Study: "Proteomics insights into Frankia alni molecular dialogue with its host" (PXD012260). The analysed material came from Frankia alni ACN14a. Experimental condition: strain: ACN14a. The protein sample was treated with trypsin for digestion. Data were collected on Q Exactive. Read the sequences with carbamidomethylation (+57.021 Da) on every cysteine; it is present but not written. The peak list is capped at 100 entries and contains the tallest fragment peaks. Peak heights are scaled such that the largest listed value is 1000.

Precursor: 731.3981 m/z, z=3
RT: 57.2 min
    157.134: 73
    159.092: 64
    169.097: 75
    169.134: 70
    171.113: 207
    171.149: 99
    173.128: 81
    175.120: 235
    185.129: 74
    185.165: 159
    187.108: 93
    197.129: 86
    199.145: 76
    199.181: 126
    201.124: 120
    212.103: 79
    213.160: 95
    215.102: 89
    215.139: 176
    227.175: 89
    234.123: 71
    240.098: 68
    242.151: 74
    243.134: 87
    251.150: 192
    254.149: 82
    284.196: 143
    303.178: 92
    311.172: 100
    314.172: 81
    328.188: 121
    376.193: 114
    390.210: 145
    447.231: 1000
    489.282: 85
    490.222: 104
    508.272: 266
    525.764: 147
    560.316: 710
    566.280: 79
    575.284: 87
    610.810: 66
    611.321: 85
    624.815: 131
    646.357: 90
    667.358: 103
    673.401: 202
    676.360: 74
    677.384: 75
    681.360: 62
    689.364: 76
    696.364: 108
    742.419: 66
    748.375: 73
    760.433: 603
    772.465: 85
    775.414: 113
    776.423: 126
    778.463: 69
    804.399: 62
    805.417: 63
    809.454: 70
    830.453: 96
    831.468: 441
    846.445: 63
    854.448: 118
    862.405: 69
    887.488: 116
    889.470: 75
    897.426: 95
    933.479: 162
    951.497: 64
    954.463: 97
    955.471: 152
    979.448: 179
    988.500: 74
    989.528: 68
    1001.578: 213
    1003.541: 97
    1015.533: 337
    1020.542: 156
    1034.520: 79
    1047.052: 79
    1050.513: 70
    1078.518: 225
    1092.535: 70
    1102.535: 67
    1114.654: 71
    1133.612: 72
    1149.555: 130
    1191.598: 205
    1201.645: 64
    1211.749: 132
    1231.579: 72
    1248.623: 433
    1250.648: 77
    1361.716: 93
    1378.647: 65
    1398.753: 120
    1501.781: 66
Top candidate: VSEQTYRDVLGLASLLGSGRA [0.90]
Calculated monoisotopic mass: 2191.1597 Da
Matched intensity: 50%
Observed mass: 2191.172 Da
Order taken from the database: E3-D8, G19-A21
Ions assigned: 157.134: internal LA-CO | 169.097: b2-H2O | 171.113: internal LG | 173.128: internal SL-CO | 185.129: internal LA | 185.165: internal VL-CO | 187.108: b2 | 199.181: internal LL-CO | 201.124: internal SL | 213.160: internal VL | 215.102: internal DV | 227.175: internal LL | 242.151: internal GLA | 284.196: internal LGL | 303.178: y3 | 328.188: internal DVL | 390.210: y4 | 447.231: y5 | 560.316: y6 | 624.815: b11++ | 673.401: y7 | 681.360: b12++ | 742.419: y8-H2O | 760.433: y8 | 831.468: y9 | 979.448: b8 | 1001.578: y11 | 1003.541: y19++ | 1047.052: y20++ | 1078.518: b9 | 1114.654: y12 | 1191.598: b10 | 1248.623: b11 | 1361.716: b12